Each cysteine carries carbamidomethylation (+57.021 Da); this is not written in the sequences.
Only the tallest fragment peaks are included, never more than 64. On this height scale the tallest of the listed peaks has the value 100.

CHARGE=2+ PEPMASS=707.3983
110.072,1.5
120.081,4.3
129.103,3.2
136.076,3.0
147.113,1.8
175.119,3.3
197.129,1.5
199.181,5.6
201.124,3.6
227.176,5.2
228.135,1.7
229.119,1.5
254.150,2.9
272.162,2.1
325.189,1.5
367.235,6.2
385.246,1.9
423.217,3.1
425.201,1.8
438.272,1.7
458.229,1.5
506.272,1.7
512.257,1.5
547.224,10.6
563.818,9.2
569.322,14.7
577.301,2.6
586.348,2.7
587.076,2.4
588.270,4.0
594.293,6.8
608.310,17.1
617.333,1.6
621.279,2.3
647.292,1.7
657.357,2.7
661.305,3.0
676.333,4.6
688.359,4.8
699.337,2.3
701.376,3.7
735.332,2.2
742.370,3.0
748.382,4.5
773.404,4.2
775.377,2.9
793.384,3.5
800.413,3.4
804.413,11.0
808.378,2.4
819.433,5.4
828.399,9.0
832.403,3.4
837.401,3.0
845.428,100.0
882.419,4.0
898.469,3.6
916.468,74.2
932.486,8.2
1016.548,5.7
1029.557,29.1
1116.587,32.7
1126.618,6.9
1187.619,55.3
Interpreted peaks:
mz,ion
845.43,y7
916.47,y8
1187.62,y11
1116.59,y10
1029.56,y9
547.22,y4-NH3
828.40,y7-NH3
367.24,b4-H2O
199.18,a2
227.18,b2
748.38,y6
201.12,int. SI
175.12,y1
423.22,y7²⁺
254.15,int. LAS-H2O
272.16,int. LAS
385.25,b4
First choice: ILASIAPALW(+31.99)GNR (0.85)
Modifications: dioxidation on W10
Explained intensity: 65%
Neutral mass: 1412.782 Da
Order not fixed by the main ion series: A8-N12

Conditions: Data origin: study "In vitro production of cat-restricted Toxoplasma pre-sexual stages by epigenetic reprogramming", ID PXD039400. Organisms in this study: Homo sapiens and Toxoplasma gondii RH. Recorded for this sample: strain: RH AP2XII-1 mAID / AP2XI-2 mAID; material: infected human foreskin fibroblast cells; genotype: AP2XII-1 and AP2XI-2 conditional double knockdown (auxin-inducible degron); treatment: indole-3-acetic acid (AP2 depletion); time: 48 h; medium: DMEM with 10% fetal bovine serum. Enzyme: trypsin. Data acquired on Q Exactive HF.